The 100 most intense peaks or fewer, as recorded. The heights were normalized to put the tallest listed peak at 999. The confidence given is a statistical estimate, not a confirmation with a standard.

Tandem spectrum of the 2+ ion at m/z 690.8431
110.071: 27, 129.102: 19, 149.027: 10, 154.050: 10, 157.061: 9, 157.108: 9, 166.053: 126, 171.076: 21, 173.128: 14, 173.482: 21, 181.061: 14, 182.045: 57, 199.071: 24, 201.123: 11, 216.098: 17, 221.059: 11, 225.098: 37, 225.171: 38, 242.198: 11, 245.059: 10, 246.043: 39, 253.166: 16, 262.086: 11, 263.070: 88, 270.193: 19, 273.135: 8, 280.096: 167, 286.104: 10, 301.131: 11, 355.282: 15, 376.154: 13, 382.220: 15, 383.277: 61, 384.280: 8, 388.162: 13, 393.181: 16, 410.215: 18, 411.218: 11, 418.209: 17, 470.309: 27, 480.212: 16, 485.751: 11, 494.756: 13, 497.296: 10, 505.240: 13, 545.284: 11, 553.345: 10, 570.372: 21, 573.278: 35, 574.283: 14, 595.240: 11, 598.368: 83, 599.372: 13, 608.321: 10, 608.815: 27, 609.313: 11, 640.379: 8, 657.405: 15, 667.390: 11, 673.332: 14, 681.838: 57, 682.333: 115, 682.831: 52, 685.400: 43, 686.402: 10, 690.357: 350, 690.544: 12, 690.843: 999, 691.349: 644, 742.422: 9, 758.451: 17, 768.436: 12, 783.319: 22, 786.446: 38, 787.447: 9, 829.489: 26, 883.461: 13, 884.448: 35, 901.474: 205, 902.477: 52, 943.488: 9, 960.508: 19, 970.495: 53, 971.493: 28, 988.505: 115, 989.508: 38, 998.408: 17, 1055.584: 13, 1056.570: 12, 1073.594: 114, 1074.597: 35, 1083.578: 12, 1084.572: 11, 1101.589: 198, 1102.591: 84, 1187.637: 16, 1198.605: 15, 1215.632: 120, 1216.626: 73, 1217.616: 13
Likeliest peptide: RILSQSTDSLNM[+15.9949] - very strong, 99%
Modifications: oxidation on M12
Formula: C55H97N17O22S
Calculated mass: 1379.6715 Da
Intensity explained: 80%
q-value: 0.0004
From protein: Rho guanine nucleotide exchange factor 2 (ARHGEF2, Q92974)
Fragment assignments:
166.053: y1
173.128: int LS-CO
201.123: int LS
216.098: y2-CH4SO
242.198: a2
253.166: b2-NH3
262.086: y2-H2O
263.070: y2-NH3
270.193: b2
280.096: y2
355.282: a3
376.154: y3-NH3
383.277: b3
384.280: b3 M+1
393.181: y3
470.309: b4
480.212: y4
485.751: b9-H2O++
494.756: b9++
570.372: a5
595.240: y5
598.368: b5
599.372: b5 M+1
608.321: b11++
657.405: a6
667.390: b6-H2O
681.838: prec-H2O++
682.333: prec-NH3++
682.831: prec-NH3++ M+1
685.400: b6
686.402: b6 M+1
690.843: prec++
691.349: prec++ M+1
758.451: a7
768.436: b7-H2O
783.319: y7
786.446: b7
787.447: b7 M+1
883.461: b8-H2O
884.448: b8-NH3
901.474: b8
902.477: b8 M+1
960.508: a9
970.495: b9-H2O
971.493: b9-H2O M+1
988.505: b9
989.508: b9 M+1
998.408: y9
1073.594: a10
1074.597: a10 M+1
1083.578: b10-H2O
1084.572: b10-H2O M+1
1101.589: b10
1102.591: b10 M+1
1187.637: a11
1198.605: b11-NH3
1215.632: b11
1216.626: b11 M+1

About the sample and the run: The sample was taken from Homo sapiens. Conditions of this sample: run type: fraction series; strain: SK-N-MC expressing HLA-A*02:01; material: cells; health: Ewing sarcoma; treatment: interferon gamma; dose: 100 IU/mL; time: 24 h; extract: HLA class I peptides (bb7.2 immunoprecipitation); fraction: 7. Data were acquired on peptides that had not been treated with a protease. The instrument in this experiment was Orbitrap Fusion; ions were fragmented by HCD.